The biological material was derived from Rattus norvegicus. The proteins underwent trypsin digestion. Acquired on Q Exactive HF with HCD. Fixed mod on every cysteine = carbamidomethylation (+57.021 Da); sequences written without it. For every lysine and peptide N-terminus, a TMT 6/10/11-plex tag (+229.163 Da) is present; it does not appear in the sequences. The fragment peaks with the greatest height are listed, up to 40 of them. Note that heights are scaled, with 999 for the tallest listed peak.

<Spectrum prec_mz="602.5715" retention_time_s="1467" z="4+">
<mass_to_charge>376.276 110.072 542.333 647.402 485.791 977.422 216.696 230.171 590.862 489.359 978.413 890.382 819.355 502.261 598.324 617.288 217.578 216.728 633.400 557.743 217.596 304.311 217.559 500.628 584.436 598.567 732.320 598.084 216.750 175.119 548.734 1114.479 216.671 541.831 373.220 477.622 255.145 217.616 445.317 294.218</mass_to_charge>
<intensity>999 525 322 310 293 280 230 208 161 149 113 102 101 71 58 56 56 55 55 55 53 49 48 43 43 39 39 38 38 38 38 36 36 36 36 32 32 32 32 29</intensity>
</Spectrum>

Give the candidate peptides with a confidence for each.
KPGGGDLPLHSASDDETPR
ID confidence: 99%

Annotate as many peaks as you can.
imm. H = 110.072, b7²⁺ = 542.333, b9²⁺ = 647.402, b6²⁺ = 485.791, y9 = 977.422, intact tag = 230.171, b8²⁺ = 590.862, y8 = 890.382, y7 = 819.355, y4 = 502.261, parent-NH3⁴⁺ = 598.324, y5 = 617.288, y10²⁺ = 557.743, y6 = 732.320, y1 = 175.119, y10-H2O²⁺ = 548.734, y10 = 1114.479, y3 = 373.220, b10³⁺ = 477.622, y2-NH3 = 255.145, b1²⁺ = 294.218

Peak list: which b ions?
b1, b6, b7, b8, b9 and b10.